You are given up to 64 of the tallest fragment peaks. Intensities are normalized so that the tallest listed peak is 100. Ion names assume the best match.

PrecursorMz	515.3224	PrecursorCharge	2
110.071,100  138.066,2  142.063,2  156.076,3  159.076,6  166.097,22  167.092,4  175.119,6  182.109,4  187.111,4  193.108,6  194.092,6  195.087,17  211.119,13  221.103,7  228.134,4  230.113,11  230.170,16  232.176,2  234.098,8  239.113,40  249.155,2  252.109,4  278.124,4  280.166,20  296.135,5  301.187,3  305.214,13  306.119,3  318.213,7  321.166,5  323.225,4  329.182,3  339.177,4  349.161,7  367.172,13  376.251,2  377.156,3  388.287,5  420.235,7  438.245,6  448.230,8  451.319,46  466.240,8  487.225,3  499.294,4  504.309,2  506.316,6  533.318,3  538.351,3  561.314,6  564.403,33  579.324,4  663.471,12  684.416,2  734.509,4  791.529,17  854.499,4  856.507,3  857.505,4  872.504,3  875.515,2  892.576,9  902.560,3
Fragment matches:
- y1 +K(tmtpro), 451.319
- y2 +L, 564.403
- y3 +V, 663.471
- y4 +A, 734.509
- y5 +G, 791.529
- y6 +T, 892.576
- b2 +HT, 239.113
- b3 +G, 296.135
- b4 +A, 367.172
- b5 +V, 466.240
- b6 +L, 579.324
- b2-H2O, 221.103
- b3-H2O, 278.124
- b4-H2O, 349.161
- b5-H2O, 448.230
- b6-H2O, 561.314
- a2, 211.119
- a4, 339.177
- a5, 438.245
- precursor-H2O 2+, 506.316
- int. TG, 159.076
- int. GAV, 228.134
- int. TGA, 230.113
- int. TGAV, 329.182
- imm(H), 110.071
- tag ion, 305.214
Candidate peptides:
* HTGAVLK(tmtpro)	0.99
Modified residues: a TMTpro tag on K7
Bonds covered: 6 of 6
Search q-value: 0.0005
Taxon: Mus musculus

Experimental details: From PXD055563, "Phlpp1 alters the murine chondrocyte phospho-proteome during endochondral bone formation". Sample from Mus musculus. Sample details: material: chondrocytes; extract: total protein (unenriched); fraction: 11. enzyme=trypsin. Measured on Orbitrap Fusion Lumos.